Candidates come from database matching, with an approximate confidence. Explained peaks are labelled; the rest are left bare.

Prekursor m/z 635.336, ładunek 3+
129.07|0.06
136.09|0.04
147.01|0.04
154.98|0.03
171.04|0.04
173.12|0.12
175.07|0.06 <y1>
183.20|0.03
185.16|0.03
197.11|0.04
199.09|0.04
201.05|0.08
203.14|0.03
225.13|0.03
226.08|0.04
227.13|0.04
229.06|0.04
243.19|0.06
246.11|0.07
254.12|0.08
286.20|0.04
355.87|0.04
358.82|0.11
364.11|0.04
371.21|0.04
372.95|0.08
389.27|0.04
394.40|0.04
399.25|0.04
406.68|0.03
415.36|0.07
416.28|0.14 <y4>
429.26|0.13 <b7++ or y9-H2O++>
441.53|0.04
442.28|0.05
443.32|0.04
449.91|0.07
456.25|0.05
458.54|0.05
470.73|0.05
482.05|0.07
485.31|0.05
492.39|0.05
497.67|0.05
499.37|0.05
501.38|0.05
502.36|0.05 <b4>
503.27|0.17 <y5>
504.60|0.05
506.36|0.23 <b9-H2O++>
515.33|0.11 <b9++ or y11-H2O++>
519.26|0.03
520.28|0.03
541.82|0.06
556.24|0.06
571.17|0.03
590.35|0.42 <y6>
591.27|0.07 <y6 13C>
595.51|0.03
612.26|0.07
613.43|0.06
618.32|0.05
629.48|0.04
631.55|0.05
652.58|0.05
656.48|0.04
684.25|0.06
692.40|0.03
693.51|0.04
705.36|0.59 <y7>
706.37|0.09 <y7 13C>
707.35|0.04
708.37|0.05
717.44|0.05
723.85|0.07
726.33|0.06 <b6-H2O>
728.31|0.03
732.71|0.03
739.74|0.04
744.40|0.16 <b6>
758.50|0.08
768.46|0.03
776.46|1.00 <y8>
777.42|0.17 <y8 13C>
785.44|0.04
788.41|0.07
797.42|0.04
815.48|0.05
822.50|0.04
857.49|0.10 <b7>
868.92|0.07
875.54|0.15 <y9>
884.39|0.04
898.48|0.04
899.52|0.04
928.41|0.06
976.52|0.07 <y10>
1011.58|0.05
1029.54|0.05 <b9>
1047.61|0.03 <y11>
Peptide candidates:
- MNKQELIATVADSSGLAR, very strong
Mods: none
Theoretical neutral mass: 1902.9833 Da
Backbone bonds with an ion: 11 of 17
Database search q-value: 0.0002
Neutral mass: 1902.986 Da

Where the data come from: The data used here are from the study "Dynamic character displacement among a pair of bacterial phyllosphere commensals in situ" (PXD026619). Organisms in this study: Rhizobium sp. Leaf68 and Sphingomonas sp. Leaf257. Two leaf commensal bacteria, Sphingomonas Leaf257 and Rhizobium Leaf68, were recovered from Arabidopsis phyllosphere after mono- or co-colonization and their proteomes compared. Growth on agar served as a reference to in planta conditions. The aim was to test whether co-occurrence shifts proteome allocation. Protease used: trypsin. The mass spectrometer used was Orbitrap Fusion, with HCD as the fragmentation method. Expect fragment mass errors of up to 0.5 m/z.